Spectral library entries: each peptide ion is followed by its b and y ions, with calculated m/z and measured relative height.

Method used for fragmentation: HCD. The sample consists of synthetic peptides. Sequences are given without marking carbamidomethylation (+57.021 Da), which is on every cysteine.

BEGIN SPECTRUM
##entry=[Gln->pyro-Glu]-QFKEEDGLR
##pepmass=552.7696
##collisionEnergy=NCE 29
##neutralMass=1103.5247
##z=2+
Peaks
175.1190:30.0[y(1)]  259.1077:5.0[b(2)]  288.2030:4.0[y(2)]  345.2245:100.0[y(3)]
387.2027:14.0[b(3)]  423.7194:66.0[y(7)^2+]  460.2514:46.0[y(4)]  497.2536:4.0[y(8)^2+]
516.2453:41.0[b(4)]  589.2940:83.0[y(5)]  645.2878:9.0[b(5)]  718.3366:80.0[y(6)]
760.3148:13.0[b(6)]  817.3363:1.0[b(7)]  846.4316:7.0[y(7)]  930.4203:2.0[b(8)]
END SPECTRUM

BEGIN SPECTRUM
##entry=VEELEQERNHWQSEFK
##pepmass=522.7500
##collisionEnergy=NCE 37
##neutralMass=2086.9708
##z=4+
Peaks
147.1128:67.0[y(1)]  229.1183:53.0[b(2)]  294.1812:100.0[y(2)]  358.1609:6.0[b(3)]
412.7005:3.0[y(6)^2+]  423.2238:8.0[y(3)]  454.2180:3.0[y(10)^3+]  481.2299:7.0[y(7)^2+]
496.9041:2.0[y(11)^3+]  510.2558:41.0[y(4)]  538.2514:6.0[y(8)^2+]  539.9183:2.0[y(12)^3+]
577.6130:9.0[y(13)^3+]  616.3020:12.0[y(9)^2+]  620.6272:2.0[y(14)^3+]  638.3144:31.0[y(5)]
663.6414:2.0[y(15)^3+]  680.8233:12.0[y(10)^2+]  744.8525:24.0[y(11)^2+]  809.3738:41.0[y(12)^2+]
824.3937:30.0[y(6)]  857.3887:9.0[b(7)]  865.9159:24.0[y(13)^2+]  930.4372:5.0[y(14)^2+]
961.4526:3.0[y(7)]  1075.4956:3.0[y(8)]
END SPECTRUM

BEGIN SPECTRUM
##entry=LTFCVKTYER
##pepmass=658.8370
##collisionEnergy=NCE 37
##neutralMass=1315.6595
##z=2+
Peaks
175.1190:44.0[y(1)]  215.1390:28.0[b(2)]  304.1616:6.0[y(2)]  348.6874:3.0[y(5)^2+]
362.2074:1.0[b(3)]  398.2216:1.0[y(6)^2+]  467.2249:16.0[y(3)]  478.2369:44.0[y(7)^2+]
551.7711:34.0[y(8)^2+]  568.2725:60.0[y(4)]  602.2950:20.0[y(9)^2+]  696.3675:100.0[y(5)]
795.4359:80.0[y(6)]  955.4666:85.0[y(7)]  1102.5350:53.0[y(8)]  1203.5826:11.0[y(9)]
END SPECTRUM

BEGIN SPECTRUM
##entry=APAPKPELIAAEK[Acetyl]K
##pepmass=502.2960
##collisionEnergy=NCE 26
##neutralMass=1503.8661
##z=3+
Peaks
169.0972:26.0[b(2)]  240.1343:10.0[b(3)]  259.1526:2.0[y(4)^2+]  294.6712:10.0[y(5)^2+]
317.2183:14.0[y(2)]  337.1870:1.0[b(4)]  351.2133:8.0[y(6)^2+]  402.7343:21.0[b(8)^2+]
446.2609:12.0[y(3)]  459.2764:13.0[b(9)^2+]  494.7949:5.0[b(10)^2+]  517.2980:41.0[y(4)]
520.8030:6.0[y(9)^2+]  584.8505:10.0[y(10)^2+]  588.3351:100.0[y(5)]  633.3768:45.0[y(11)^2+]
668.8954:62.0[y(12)^2+]  691.3774:8.0[b(7)]  701.4192:18.0[y(6)]  717.4218:26.0[y(13)^2+]
804.4614:59.0[b(8)]  814.5033:3.0[y(7)]  917.5455:10.0[b(9)]  988.5826:2.0[b(10)]
1040.5986:26.0[y(9)]
END SPECTRUM

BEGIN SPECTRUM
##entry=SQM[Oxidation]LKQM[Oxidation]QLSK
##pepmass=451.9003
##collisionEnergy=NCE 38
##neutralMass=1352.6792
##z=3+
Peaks
147.1128:59.0[y(1)]  216.0979:72.0[b(2)]  234.1448:100.0[y(2)]  347.2289:31.0[y(3)]
363.1333:14.0[b(3)]  366.6891:6.0[b(6)^2+]  439.7419:23.0[y(7)^2+]  475.2875:18.0[y(4)]
476.2173:5.0[b(4)]  496.2839:16.0[y(8)^2+]  569.8016:7.0[y(9)^2+]  604.3123:3.0[b(5)]
622.3229:18.0[y(5)]  732.3709:13.0[b(6)]  750.3815:29.0[y(6)]  878.4764:14.0[y(7)]
991.5605:2.0[y(8)]
END SPECTRUM

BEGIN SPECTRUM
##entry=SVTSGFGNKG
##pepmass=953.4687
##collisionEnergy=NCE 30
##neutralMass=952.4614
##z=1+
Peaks
187.1077:21.0[b(2)]  204.1343:31.0[y(2)]  288.1554:12.0[b(3)]  318.1772:31.0[y(3)]
375.1987:86.0[y(4)]  432.2089:21.0[b(5)]  522.2671:37.0[y(5)]  579.2773:77.0[b(6)]
666.3206:89.0[y(7)]  750.3417:45.0[b(8)]  767.3682:100.0[y(8)]  878.4366:11.0[b(9)]
END SPECTRUM

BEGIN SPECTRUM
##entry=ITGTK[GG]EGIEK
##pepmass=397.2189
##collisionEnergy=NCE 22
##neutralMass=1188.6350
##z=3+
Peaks
147.1128:8.0[y(1)]  215.1390:21.0[b(2)]  276.1554:7.0[y(2)]  308.1767:1.0[b(5)^2+]
372.6980:2.0[b(6)^2+]  373.2082:1.0[b(4)]  389.2395:2.0[y(3)]  401.2087:3.0[b(7)^2+]
409.2243:6.0[y(6)^2+]  446.2609:18.0[y(4)]  459.7482:21.0[y(7)^2+]  488.2589:55.0[y(8)^2+]
538.7828:100.0[y(9)^2+]  575.3035:15.0[y(5)]  801.4101:2.0[b(7)]  817.4414:6.0[y(6)]
918.4891:2.0[y(7)]
END SPECTRUM

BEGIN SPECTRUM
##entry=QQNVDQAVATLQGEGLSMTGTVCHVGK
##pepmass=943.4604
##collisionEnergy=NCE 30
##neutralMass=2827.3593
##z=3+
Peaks
147.1128:17.4[y(1)]  204.1343:39.1[y(2)]  257.1244:26.1[b(2)]  303.2027:26.1[y(3)]
371.1674:13.0[b(3)]  440.2616:21.7[y(4)]  585.2627:13.0[b(5)]  588.7786:13.0[y(11)^2+]
600.2922:47.8[y(5)]  699.3607:21.7[y(6)]  766.8634:21.7[y(15)^2+]  784.3584:30.4[b(7)]
857.4298:56.5[y(8)]  883.4268:21.7[b(8)]  954.4639:21.7[b(9)]  958.4775:47.8[y(9)]
973.4772:34.8[y(19)^2+]  1089.5179:43.5[y(10)]  1176.5500:100.0[y(11)]  1180.0726:34.8[y(23)^2+]
1286.6283:17.4[y(25)^2+]  1289.6340:21.7[y(12)]  1346.6555:52.2[y(13)]  1532.7196:65.2[y(15)]
END SPECTRUM

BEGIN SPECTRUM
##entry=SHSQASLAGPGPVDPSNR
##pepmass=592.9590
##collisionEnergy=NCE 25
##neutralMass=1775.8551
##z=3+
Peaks
225.0982:4.0[b(2)]  237.1270:2.0[y(4)^2+]  356.1747:4.0[b(7)^2+]  391.6932:7.0[b(8)^2+]
392.7010:38.0[y(7)^2+]  420.2039:6.0[b(9)^2+]  421.2118:5.0[y(8)^2+]  440.1888:2.0[b(4)]
468.7303:5.0[b(10)^2+]  469.7382:100.0[y(9)^2+]  473.2467:37.0[y(4)]  497.2411:8.0[b(11)^2+]
498.2489:50.0[y(10)^2+]  511.2259:5.0[b(5)]  533.7675:6.0[y(11)^2+]  545.7675:2.0[b(12)^2+]
588.2736:19.0[y(5)]  595.3016:2.0[b(13)^2+]  598.2579:7.0[b(6)]  652.8151:1.0[b(14)^2+]
687.3420:4.0[y(6)]  711.3420:13.0[b(7)]  782.3792:29.0[b(8)]  784.3948:36.0[y(7)]
839.4006:49.0[b(9)]  841.4163:19.0[y(8)]  938.4690:15.0[y(9)]  993.4749:13.0[b(11)]
995.4905:10.0[y(10)]  1066.5276:2.0[y(11)]
END SPECTRUM

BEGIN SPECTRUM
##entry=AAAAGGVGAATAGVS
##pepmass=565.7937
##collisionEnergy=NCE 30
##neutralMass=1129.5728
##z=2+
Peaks
106.0499:34.0[y(1)]  143.0815:41.0[b(2)]  205.1183:27.0[y(2)]  214.1186:52.0[b(3)]
262.1397:5.0[y(3)]  285.1557:39.0[b(4)]  333.1768:4.0[y(4)]  342.1772:19.0[b(5)]
399.1987:17.0[b(6)]  434.2245:6.0[y(5)]  498.2671:29.0[b(7)]  505.2617:8.0[y(6)]
555.2885:22.0[b(8)]  626.3256:32.0[b(9)]  697.3628:31.0[b(10)]  798.4105:31.0[b(11)]
869.4476:10.0[b(12)]  926.4690:100.0[b(13)]
END SPECTRUM

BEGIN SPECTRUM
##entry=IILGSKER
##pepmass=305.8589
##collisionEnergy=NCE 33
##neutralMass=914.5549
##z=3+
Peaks
175.1190:32.0[y(1)]  216.6319:2.0[y(3)^2+]  227.1754:4.0[b(2)]  260.1479:7.0[y(4)^2+]
288.6586:12.0[y(5)^2+]  304.1616:12.0[y(2)]  345.2007:8.0[y(6)^2+]  432.2565:9.0[y(3)]
519.2885:15.0[y(4)]  576.3100:100.0[y(5)]  689.3940:27.0[y(6)]
END SPECTRUM